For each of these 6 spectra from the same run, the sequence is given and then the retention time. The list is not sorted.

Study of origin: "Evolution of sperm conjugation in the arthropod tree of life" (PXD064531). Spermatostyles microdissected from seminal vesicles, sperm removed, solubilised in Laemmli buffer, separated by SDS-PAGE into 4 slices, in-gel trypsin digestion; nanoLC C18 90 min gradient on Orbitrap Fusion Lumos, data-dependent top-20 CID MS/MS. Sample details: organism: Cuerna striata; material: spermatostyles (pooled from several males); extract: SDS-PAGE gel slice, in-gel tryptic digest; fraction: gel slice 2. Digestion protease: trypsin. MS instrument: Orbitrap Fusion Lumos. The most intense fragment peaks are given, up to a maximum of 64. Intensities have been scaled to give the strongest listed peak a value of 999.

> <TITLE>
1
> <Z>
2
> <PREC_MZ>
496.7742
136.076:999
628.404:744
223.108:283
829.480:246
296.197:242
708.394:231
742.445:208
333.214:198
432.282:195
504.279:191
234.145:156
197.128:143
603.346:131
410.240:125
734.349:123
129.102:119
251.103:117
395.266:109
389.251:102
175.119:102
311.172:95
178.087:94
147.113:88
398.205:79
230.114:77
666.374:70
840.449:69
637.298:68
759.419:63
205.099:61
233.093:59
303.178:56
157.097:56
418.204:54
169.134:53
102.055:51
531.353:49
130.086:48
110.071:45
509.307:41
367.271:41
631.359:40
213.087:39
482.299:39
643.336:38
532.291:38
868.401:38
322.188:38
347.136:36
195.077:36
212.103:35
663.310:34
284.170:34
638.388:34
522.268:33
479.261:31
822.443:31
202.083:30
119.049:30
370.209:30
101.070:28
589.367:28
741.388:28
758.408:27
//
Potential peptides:
1. YSNPVVVSK (confidence 99%)
What each peak is: 129.102 y1-H2O+ | 130.086 y1-NH3+ | 136.076 Imm-Y | 147.113 y1+ | 169.134 internal PV-CO | 197.128 internal PV | 202.083 internal SN | 212.103 internal NP | 223.108 a2+ | 233.093 b2-H2O+ | 234.145 y2+ | 251.103 b2+ | 296.197 internal PVV | 311.172 internal NPV | 333.214 y3+ | 347.136 b3-H2O+ | 395.266 internal PVVV | 398.205 internal SNPV | 410.240 internal NPVV | 432.282 y4+ | 482.299 internal PVVVS | 531.353 y5+ | 628.404 y6+ | 741.388 b7-H2O+ | 742.445 y7+ | 829.480 y8+
Elution time: 44.4 minutes

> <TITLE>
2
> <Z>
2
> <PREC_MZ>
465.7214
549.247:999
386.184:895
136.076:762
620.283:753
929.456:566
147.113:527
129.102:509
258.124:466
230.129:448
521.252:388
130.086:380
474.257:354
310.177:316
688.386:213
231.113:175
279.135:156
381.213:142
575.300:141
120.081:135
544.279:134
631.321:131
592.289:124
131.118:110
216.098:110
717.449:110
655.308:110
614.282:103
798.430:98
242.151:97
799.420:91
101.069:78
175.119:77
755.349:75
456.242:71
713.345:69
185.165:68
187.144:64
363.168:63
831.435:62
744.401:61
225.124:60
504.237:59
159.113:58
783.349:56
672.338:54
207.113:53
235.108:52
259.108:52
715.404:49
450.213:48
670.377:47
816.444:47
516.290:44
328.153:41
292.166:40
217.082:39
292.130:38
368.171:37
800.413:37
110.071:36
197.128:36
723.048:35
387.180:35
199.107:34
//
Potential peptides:
1. [Gln->pyro-Glu]-QFQYAYK (confidence 99%)
What each peak is: 120.081 Imm-F | 129.102 y1-H2O+ | 130.086 y1-NH3+ | 136.076 Imm-Y | 147.113 y1+ | 231.113 a2+ | 259.108 b2+ | 292.166 y2-H2O+ | 310.177 y2+ | 363.168 internal QYA | 381.213 y3+ | 544.279 y4+ | 655.308 y5-NH3+ | 672.338 y5+
Elution time: 47.6 minutes

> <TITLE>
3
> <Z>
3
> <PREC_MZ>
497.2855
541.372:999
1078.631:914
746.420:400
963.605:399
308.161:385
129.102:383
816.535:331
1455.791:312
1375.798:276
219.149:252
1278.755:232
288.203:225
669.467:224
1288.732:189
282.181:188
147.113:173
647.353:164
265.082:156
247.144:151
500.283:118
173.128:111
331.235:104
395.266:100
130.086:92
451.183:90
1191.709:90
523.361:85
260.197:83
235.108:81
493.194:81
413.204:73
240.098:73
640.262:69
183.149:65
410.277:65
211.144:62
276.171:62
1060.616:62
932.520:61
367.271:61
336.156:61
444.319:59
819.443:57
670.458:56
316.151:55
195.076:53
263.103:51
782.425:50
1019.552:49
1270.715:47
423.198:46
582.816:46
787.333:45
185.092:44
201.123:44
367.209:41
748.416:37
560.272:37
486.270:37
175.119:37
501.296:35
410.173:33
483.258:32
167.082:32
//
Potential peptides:
1. NPSIDFFKPLALK (confidence 99%)
What each peak is: 129.102 y1-H2O+ | 130.086 y1-NH3+ | 147.113 y1+ | 167.082 internal PS-H2O | 173.128 internal SI-CO | 183.149 internal PL-CO | 185.092 internal PS | 195.076 b2-NH3+ | 201.123 internal SI | 211.144 internal PL | 235.108 internal DF-CO | 260.197 y2+ | 263.103 internal DF | 276.171 internal FK | 282.181 internal PLA | 316.151 internal SID | 331.235 y3+ | 395.266 internal PLAL | 410.173 internal DFF | 410.277 internal KPLA | 413.204 internal PSID | 444.319 y4+ | 541.372 y5+ | 560.272 internal PSIDF | 669.467 y6+ | 816.535 y7+ | 963.605 y8+ | 1060.616 y9-H2O+ | 1078.631 y9+ | 1191.709 y10+ | 1278.755 y11+ | 1375.798 y12+
Elution time: 89.6 minutes

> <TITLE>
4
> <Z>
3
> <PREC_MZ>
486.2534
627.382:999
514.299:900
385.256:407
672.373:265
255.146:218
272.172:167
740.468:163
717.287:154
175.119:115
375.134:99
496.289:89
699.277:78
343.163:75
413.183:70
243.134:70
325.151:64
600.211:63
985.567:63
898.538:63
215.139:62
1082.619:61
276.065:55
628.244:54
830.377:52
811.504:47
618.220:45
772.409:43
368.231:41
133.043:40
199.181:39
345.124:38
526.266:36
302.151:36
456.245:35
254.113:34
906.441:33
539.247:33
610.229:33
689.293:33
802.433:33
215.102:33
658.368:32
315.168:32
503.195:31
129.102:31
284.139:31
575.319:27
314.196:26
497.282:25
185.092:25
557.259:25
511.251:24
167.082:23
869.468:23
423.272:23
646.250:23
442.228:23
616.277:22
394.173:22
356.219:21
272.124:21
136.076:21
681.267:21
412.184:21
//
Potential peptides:
1. VDC[Carbamidomethyl]PSSAIIEIPR (confidence 99%)
What each peak is: 133.043 Imm-C(cam) | 167.082 internal PS-H2O | 175.119 y1+ | 185.092 internal PS | 215.102 b2+ | 215.139 internal IE-CO | 243.134 internal IE | 254.113 internal PSS-H2O | 255.146 y2-NH3+ | 272.124 internal PSS | 272.172 y2+ | 276.065 internal DC[Carbamidomethyl] | 314.196 y5++ | 343.163 internal PSSA | 345.124 internal C[Carbamidomethyl]PS | 356.219 internal IIE | 368.231 y3-NH3+ | 375.134 b3+ | 385.256 y3+ | 456.245 internal PSSAI | 496.289 y4-H2O+ | 514.299 y4+ | 627.382 y5+ | 628.244 b6-H2O+ | 646.250 b6+ | 689.293 a7+ | 699.277 b7-H2O+ | 717.287 b7+ | 740.468 y6+ | 811.504 y7+ | 830.377 b8+ | 898.538 y8+ | 985.567 y9+ | 1082.619 y10+
Elution time: 77.9 minutes

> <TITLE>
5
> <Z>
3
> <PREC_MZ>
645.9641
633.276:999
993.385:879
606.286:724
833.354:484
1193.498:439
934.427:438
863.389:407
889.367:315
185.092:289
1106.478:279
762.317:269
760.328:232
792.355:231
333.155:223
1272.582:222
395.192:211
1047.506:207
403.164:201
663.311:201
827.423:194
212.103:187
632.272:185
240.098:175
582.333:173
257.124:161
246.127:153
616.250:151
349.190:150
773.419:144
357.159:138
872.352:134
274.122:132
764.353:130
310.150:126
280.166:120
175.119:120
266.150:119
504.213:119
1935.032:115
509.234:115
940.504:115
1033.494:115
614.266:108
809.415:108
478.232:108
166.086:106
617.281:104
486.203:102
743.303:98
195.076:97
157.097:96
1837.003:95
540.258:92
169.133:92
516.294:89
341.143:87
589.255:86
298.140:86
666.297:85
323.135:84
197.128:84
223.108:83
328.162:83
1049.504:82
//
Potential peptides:
1. C[Carbamidomethyl]LETQQELAAENAEMAK (confidence 99%)
What each peak is: 246.127 a2+ | 274.122 b2+ | 349.190 y3+ | 403.164 b3+ | 478.232 y4+ | 486.203 b4-H2O+ | 504.213 b4+ | 632.272 b5+ | 663.311 y6+ | 743.303 b6-NH3+ | 760.328 b6+ | 792.355 y7+ | 863.389 y8+ | 872.352 b7-NH3+ | 889.367 b7+ | 934.427 y9+ | 1047.506 y10+
Elution time: 61.8 minutes

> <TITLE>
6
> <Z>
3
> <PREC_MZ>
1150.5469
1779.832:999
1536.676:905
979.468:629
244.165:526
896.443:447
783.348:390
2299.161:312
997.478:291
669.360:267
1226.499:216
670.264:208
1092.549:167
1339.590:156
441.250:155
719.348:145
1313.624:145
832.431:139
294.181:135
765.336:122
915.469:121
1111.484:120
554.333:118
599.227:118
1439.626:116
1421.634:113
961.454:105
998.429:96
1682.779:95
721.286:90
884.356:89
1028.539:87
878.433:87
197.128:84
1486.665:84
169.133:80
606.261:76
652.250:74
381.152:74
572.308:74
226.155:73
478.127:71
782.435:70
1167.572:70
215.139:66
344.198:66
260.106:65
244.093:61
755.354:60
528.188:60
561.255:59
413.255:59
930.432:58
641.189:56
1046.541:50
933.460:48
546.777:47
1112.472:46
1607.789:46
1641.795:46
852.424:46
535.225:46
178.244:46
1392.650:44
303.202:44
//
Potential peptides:
1. ENHM[Oxidation]AALLTIGSSSIEPPVFLDLNYC[Carbamidomethyl]SDDPK (confidence 99%)
What each peak is: 169.133 internal PV-CO | 197.128 internal PV | 215.139 internal LT | 226.155 y2-H2O+ | 244.093 b2+ | 244.165 y2+ | 294.181 internal PPV | 344.198 internal PVF | 381.152 b3+ | 441.250 internal PPVF | 478.127 internal C[Carbamidomethyl]SDD | 528.188 b4+ | 535.225 b5-CH4SO+ | 546.777 b10-H2O++ | 554.333 internal PPVFL | 561.255 y5+ | 572.308 internal PVFLD | 599.227 b5+ | 606.261 b6-CH4SO+ | 652.250 b6-H2O+ | 669.360 internal PPVFLD | 670.264 b6+ | 719.348 b7-CH4SO+ | 721.286 y6+ | 755.354 a7+ | 765.336 b7-H2O+ | 783.348 b7+ | 832.431 b8-CH4SO+ | 878.433 b8-H2O+ | 884.356 y7+ | 896.443 b8+ | 979.468 b9-H2O+ | 997.478 b9+ | 1092.549 b10-H2O+ | 1111.484 y9+ | 1167.572 b11+ | 1226.499 y10+ | 1339.590 y11+ | 1486.665 y12+ | 1682.779 y14+ | 1779.832 y15+
Elution time: 109.6 minutes